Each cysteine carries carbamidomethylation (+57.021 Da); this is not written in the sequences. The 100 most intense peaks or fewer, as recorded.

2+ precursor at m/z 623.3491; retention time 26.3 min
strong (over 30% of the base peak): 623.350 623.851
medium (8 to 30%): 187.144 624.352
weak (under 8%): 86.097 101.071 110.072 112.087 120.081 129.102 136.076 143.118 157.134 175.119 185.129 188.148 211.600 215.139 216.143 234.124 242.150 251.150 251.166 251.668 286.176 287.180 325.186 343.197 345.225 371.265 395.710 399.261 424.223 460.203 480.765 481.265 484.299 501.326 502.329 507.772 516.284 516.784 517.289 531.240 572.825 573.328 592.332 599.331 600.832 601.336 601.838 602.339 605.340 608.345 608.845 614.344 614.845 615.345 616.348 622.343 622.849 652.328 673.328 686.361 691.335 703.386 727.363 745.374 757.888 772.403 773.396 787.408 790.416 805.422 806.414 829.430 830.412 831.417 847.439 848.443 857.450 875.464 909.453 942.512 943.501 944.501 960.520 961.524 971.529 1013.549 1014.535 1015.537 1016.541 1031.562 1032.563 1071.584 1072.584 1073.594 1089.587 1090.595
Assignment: TIALGSSDGLRR, 99%
Elemental formula: C51H92N18O18
Calculated mass: 1244.6837 Da
Bond coverage: 8 of 11
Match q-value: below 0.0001
Fragment matches: 86.097 -> imm L/I | 112.087 -> imm R-NH3 | 157.134 -> internal-IA-CO | 175.119 -> y1 | 185.129 -> internal-IA | 187.144 -> a2 | 188.148 -> a2 isotope | 215.139 -> b2 | 216.143 -> b2 isotope | 242.150 -> internal-ALG | 286.176 -> b3 | 287.180 -> b3 isotope | 371.265 -> a4 | 395.710 -> y7^2 | 399.261 -> b4 | 424.223 -> y8^2 | 480.765 -> y9^2 | 481.265 -> y9^2 isotope | 484.299 -> y4-NH3 | 501.326 -> y4 | 502.329 -> y4 isotope | 507.772 -> y10-NH3^2 | 516.284 -> y10^2 | 516.784 -> y10^2 isotope | 517.289 -> y10^2 2nd isotope | 572.825 -> y11^2 | 573.328 -> y11^2 isotope | 599.331 -> y5-NH3 | 614.344 -> precursor-H2O^2 | 614.845 -> precursor-H2O^2 isotope | 615.345 -> precursor-H2O^2 2nd isotope | 623.350 -> precursor^2 | 623.851 -> precursor^2 isotope | 624.352 -> precursor^2 2nd isotope | 686.361 -> y6-NH3 | 703.386 -> y6 | 727.363 -> b8-H2O | 745.374 -> b8 | 772.403 -> y7-H2O | 773.396 -> y7-NH3 | 790.416 -> y7 | 829.430 -> y8-H2O | 830.412 -> y8-NH3 | 831.417 -> y8-NH3 isotope | 847.439 -> y8 | 848.443 -> y8 isotope | 942.512 -> y9-H2O | 943.501 -> y9-NH3 | 944.501 -> y9-NH3 isotope | 960.520 -> y9 | 961.524 -> y9 isotope | 1013.549 -> y10-H2O | 1014.535 -> y10-NH3 | 1015.537 -> y10-NH3 isotope | 1016.541 -> y10-NH3 2nd isotope | 1031.562 -> y10 | 1032.563 -> y10 isotope | 1071.584 -> b11 | 1072.584 -> b11 isotope | 1073.594 -> b11 2nd isotope

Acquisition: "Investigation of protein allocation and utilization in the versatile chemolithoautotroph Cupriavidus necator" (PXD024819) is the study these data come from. The sample is from Cupriavidus necator H16. Recorded for this sample: strain: H16 (DSM 428); genome: GCA_000009285.2; material: whole cells; setting: chemostat steady state; medium: minimal medium, ammonium limitation (fructose carbon source); dilution rate: 0.20 per hour. The digestion used trypsin. The instrument in this experiment was Q Exactive HF; ions were fragmented by HCD.